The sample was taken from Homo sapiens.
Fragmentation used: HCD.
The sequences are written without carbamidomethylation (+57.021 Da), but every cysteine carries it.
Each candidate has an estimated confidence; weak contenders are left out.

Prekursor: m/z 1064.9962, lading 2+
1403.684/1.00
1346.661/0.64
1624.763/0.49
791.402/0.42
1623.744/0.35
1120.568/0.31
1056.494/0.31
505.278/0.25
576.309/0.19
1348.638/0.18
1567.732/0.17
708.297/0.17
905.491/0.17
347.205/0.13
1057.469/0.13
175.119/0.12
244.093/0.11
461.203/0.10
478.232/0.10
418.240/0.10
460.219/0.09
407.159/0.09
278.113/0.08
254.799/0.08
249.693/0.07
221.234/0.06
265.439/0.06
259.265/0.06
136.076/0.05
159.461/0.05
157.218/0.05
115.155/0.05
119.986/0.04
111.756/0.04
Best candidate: VGEGYGYGPESELSQASAATR (very high)
Modified residues: none; Elemental formula: C90H137N25O35; Precursor error: +3.3 ppm; Cleavages seen: 10 of 20; Protein: RNA-binding protein 4B (RBM4B, Q9BQ04); Location: 316-336; Protein's organism: Homo sapiens; Observed mass: 2127.978 Da; Order not shown by the fragments: V1-Y5, G6-Y7, P9-E10, S11-L13, S14-Q15, A19-T20
Annotated peaks: immonium Y = 136.076, y1 = 175.119, internal GEG = 244.093, internal GYG = 278.113, y3 = 347.205, internal GEGY = 407.159, y4 = 418.240, y5 = 505.278, y6 = 576.309, b7-H2O = 708.297, y8 = 791.402, prec-NH3 2+ = 1056.494, y11 = 1120.568, y13 = 1346.661, y14 = 1403.684, y16 = 1623.744